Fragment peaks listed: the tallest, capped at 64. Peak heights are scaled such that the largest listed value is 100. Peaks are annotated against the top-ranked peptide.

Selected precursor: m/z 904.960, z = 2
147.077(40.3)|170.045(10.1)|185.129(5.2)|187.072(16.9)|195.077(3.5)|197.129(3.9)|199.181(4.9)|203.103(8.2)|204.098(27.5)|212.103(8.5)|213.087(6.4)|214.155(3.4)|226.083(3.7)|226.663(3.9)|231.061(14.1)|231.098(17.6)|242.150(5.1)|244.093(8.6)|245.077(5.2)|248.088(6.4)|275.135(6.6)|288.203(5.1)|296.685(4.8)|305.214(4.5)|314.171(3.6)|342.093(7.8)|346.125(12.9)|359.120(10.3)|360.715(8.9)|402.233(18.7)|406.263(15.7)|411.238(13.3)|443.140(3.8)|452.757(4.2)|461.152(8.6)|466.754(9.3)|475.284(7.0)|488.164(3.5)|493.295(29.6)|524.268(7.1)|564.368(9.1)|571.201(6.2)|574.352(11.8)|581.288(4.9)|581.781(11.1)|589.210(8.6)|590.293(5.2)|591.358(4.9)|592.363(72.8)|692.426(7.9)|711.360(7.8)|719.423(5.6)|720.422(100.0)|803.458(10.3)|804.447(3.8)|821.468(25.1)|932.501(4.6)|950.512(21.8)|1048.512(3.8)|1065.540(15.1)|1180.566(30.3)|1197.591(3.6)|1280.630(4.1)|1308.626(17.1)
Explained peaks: y1+ (147.077), y2+ (204.098), y3+ (275.135), b1+ (406.263), b2+ (493.295), b3+ (592.363), b4+ (720.422), b5+ (821.468), b6+ (950.512), b7+ (1065.540), b8+ (1180.566), b9+ (1308.626), y2-NH3+ (187.072), b2-H2O+ (475.284), b3-H2O+ (574.352), b5-H2O+ (803.458), b5-NH3+ (804.447), b6-H2O+ (932.501), b7-NH3+ (1048.512), a3+ (564.368), a4+ (692.426), a9+ (1280.630), internal IA (185.129), internal TE-CO (203.103), internal TE-H2O (213.087), internal QL-CO (214.155), internal DD (231.061), internal TE (231.098), internal QL (242.150), internal DQ (244.093), internal ED (245.077), internal TED (346.125), internal DDQ (359.120), internal TEDD (461.152), internal EDDQ (488.164), tag ion (305.214)
Putative IDs: {"[TMTpro]-TSVQTEDDQLIAGQ": "confident, 99%"}
Molecular formula: C69[13C]7H126N18[15N]2O30 | Theoretical neutral mass: 1807.9124 Da | Intensity explained: 76% | Specificity: one end was not made by the enzyme

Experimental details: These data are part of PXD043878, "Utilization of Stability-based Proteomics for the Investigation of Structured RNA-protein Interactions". Sampled organism(s): Homo sapiens. Experimental condition: strain: LNCaP; material: nuclear lysate. The proteins were cleaved with trypsin. Data were collected with HCD fragmentation on Orbitrap Exploris 480.